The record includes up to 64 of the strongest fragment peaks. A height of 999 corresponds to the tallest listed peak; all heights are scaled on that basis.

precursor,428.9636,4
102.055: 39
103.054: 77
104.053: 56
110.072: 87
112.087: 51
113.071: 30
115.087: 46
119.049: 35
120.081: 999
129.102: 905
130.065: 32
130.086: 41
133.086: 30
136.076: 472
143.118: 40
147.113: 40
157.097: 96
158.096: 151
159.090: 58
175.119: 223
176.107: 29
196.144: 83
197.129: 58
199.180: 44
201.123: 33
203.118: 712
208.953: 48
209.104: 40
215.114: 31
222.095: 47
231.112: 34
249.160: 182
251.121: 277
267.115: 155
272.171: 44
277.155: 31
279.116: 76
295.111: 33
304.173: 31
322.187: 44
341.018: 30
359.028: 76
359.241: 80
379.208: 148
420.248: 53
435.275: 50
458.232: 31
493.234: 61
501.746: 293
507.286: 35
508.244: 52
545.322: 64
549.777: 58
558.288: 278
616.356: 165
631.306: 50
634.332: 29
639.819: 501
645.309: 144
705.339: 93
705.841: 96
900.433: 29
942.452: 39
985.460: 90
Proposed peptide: GVFMYISNRHEFGR (prob. 99%)
Modifications: none; Calculated monoisotopic mass: 1711.8253 Da; Cleavages seen: 9 of 13; Protein's organism: Homo sapiens; Neutral mass: 1711.825 Da
Ions assigned:
102.055: 39 "imm E"
103.054: 77 "unknown"
104.053: 56 "imm M"
110.072: 87 "imm H"
112.087: 51 "imm R-NH3"
113.071: 30 "unknown"
115.087: 46 "unknown"
119.049: 35 "unknown"
120.081: 999 "imm F"
129.102: 905 "a2"
130.065: 32 "unknown"
130.086: 41 "unknown"
133.086: 30 "unknown"
136.076: 472 "imm Y"
143.118: 40 "unknown"
147.113: 40 "unknown"
157.097: 96 "b2"
158.096: 151 "unknown"
159.090: 58 "unknown"
175.119: 223 "y1"
176.107: 29 "unknown"
196.144: 83 "unknown"
197.129: 58 "unknown"
199.180: 44 "unknown"
201.123: 33 "int(IS)"
203.118: 712 "unknown"
208.953: 48 "unknown"
209.104: 40 "unknown"
215.114: 31 "y2-NH3"
222.095: 47 "unknown"
231.112: 34 "unknown"
249.160: 182 "int(YI-CO)"
251.121: 277 "int(FM-CO)"
267.115: 155 "int(MY-CO)"
272.171: 44 "unknown"
277.155: 31 "int(YI)"
279.116: 76 "int(FM)"
295.111: 33 "int(MY)"
304.173: 31 "unknown"
322.187: 44 "unknown"
341.018: 30 "unknown"
359.028: 76 "unknown"
359.241: 80 "unknown"
379.208: 148 "y3"
420.248: 53 "unknown"
435.275: 50 "unknown"
458.232: 31 "y7^2+"
493.234: 61 "y8-NH3^2+"
501.746: 293 "y8^2+"
507.286: 35 "unknown"
508.244: 52 "unknown"
545.322: 64 "unknown"
549.777: 58 "y9-NH3^2+"
558.288: 278 "y9^2+"
616.356: 165 "unknown"
631.306: 50 "y10-NH3^2+"
634.332: 29 "unknown"
639.819: 501 "y10^2+"
645.309: 144 "y5"
705.339: 93 "y11^2+"
705.841: 96 "y11^2+ 13C"
900.433: 29 "unknown"
942.452: 39 "unknown"
985.460: 90 "y8-NH3"

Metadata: The biological source of the sample is Homo sapiens. Sample conditions: material: fibroblast cells; treatment: interleukin 1-beta; extract: nuclear protein fraction; method: data-dependent LC-MS/MS, Q Exactive, label-free. Fragmentation type: HCD.